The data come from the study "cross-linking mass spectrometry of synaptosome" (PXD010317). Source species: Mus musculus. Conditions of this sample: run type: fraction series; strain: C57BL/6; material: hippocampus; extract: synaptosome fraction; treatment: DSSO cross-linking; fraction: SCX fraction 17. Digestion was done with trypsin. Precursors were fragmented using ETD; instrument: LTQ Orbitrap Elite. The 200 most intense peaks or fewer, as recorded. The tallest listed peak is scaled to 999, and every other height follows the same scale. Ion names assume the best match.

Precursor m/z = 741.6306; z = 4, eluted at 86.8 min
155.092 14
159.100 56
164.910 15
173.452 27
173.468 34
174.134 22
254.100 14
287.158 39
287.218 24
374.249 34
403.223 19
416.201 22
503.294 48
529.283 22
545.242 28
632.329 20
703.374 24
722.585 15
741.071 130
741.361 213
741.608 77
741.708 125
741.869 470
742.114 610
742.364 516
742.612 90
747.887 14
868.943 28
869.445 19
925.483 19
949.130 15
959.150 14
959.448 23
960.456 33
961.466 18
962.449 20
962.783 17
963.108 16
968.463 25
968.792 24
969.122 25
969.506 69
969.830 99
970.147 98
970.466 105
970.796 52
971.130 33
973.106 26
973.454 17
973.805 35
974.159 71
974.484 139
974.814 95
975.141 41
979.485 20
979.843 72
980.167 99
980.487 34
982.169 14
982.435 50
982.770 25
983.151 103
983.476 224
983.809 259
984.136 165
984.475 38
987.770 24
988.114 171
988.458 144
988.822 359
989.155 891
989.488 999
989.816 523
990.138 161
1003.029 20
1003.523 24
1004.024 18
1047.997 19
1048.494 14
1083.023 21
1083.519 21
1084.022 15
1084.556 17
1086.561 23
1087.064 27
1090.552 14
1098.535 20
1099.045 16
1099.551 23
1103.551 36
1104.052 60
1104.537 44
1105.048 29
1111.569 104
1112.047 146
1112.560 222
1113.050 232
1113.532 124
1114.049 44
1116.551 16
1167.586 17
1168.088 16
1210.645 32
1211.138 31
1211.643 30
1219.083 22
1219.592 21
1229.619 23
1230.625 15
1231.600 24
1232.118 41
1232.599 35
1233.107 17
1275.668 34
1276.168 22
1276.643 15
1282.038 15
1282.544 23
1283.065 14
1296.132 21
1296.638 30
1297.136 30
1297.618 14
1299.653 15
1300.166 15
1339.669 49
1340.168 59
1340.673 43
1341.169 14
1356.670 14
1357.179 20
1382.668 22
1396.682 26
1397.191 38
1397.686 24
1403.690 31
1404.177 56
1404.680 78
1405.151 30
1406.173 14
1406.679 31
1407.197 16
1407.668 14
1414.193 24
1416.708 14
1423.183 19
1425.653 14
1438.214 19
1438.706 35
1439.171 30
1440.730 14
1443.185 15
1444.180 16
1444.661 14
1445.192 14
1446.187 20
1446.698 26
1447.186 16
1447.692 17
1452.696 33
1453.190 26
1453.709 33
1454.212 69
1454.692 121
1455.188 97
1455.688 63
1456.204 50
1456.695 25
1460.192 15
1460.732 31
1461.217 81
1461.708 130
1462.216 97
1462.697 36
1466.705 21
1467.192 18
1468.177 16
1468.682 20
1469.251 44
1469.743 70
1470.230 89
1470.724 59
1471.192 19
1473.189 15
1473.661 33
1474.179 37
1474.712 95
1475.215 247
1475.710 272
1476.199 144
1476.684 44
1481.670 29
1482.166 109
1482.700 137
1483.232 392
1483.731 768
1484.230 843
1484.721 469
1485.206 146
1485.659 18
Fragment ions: 159.10 z1, 287.16 z2, 416.20 z3, 545.24 z4, 1003.03 z19++, 1231.60 z23++, 1296.13 z24++, 174.13 c1, 287.22 c2, 374.25 c3, 503.29 c4, 632.33 c5, 703.37 c6, 960.46 c8, 1116.55 c10, 1229.62 c11, 1210.65 c23++, 1339.67 c25++, 1403.69 c26++, 959.45 c8-H, 961.47 c8 iso1, 1003.52 z19++ iso1, 1004.02 z19++ iso2, 1211.14 c23++ iso1, 1211.64 c23++ iso2, 1230.63 c11 iso1, 1296.64 z24++ iso1, 1297.14 z24++ iso2, 1340.17 c25++ iso1, 1340.67 c25++ iso2, 1341.17 c25++ iso3
First choice: RLSEEAC[+57.0215]PGVLSVAPTVTQPPGREEQR 0.99
Chemical formula: C124H207N39O43S
Calculated monoisotopic mass: 2962.4931 Da
Error: +0.1 ppm
Cleavages seen: 13 of 26
Protein match: A-kinase anchor protein 1, mitochondrial (Akap1, O08715)
Residues: 53-79
Observed mass: 2962.493 Da